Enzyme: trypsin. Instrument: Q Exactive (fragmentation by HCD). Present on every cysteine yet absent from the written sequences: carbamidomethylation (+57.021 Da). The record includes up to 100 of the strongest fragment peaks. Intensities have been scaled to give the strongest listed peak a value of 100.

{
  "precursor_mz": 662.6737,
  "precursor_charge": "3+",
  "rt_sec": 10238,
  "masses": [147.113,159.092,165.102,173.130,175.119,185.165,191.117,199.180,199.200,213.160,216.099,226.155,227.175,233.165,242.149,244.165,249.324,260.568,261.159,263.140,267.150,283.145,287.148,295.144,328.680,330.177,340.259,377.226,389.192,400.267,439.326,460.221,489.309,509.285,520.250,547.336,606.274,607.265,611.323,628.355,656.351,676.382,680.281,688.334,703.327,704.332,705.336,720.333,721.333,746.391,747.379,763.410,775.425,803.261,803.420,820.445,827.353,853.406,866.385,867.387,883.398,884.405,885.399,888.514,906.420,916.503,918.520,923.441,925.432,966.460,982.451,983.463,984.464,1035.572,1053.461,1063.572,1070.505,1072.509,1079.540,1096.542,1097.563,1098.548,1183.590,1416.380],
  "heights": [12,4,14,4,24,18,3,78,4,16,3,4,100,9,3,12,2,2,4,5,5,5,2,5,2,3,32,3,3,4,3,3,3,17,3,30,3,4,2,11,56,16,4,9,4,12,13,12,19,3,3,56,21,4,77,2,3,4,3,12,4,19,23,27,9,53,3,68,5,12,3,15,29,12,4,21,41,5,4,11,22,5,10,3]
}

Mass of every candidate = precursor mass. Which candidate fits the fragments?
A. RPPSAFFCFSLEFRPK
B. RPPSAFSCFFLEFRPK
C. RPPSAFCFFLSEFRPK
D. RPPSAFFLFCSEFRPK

Select D (RPPSAFFLFCSEFRPK).

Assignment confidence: 99%
Interpreted peaks: [(147.11, "y1"), (244.17, "y2"), (400.27, "y3"), (547.34, "y4"), (676.38, "y5"), (763.41, "y6"), (923.44, "y7"), (1070.51, "y8"), (1183.59, "y9"), (509.29, "b5"), (656.35, "b6"), (328.68, "b6²⁺"), (803.42, "b7"), (916.50, "b8"), (1063.57, "b9"), (226.16, "y2-H2O"), (330.18, "y5-NH3²⁺"), (746.39, "y6-NH3"), (906.42, "y7-NH3"), (628.36, "a6"), (775.43, "a7"), (888.51, "a8"), (1035.57, "a9"), (233.17, "int. FL-CO"), (261.16, "int. FL"), (267.15, "int. FF-CO"), (295.14, "int. FF"), (520.25, "int. SEFR")]